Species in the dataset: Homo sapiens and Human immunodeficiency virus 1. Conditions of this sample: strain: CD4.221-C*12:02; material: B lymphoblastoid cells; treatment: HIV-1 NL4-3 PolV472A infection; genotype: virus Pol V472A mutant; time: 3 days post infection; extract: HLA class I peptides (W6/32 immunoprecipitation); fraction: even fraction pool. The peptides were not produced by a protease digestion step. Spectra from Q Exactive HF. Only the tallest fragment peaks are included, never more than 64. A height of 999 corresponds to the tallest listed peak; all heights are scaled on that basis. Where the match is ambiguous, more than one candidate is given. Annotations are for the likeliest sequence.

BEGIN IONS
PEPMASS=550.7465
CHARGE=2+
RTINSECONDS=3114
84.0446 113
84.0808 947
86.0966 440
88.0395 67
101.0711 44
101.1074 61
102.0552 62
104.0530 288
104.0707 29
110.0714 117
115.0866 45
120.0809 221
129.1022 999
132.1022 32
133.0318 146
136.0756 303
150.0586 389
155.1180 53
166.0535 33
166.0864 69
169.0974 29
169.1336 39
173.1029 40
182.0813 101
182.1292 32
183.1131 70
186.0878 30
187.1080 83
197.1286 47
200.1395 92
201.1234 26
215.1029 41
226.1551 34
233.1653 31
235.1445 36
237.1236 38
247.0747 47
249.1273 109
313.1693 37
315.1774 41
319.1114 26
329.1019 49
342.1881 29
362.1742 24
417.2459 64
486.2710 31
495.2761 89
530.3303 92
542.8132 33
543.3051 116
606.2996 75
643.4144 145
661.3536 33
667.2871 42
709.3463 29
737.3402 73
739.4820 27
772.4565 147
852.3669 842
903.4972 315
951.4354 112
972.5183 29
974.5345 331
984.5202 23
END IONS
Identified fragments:
  88.0395 immonium D
  104.0530 immonium M
  136.0756 immonium Y
  150.0586 y(1)+
  186.0878 b(2)+
  249.1273 y(2)+
  342.1881 b(3)+
  606.2996 b(5)+
  709.3463 a(6)+
  737.3402 b(6)+
  852.3669 b(7)+
  951.4354 b(8)+
Proposed sequence: NARTYMDVM (near certain, 99%)
Mods: none
Molecular formula: C45H73N13O15S2
Mass error: -0.5 ppm
Share of listed intensity explained: 29%
Backbone bonds with an ion: 6 of 8
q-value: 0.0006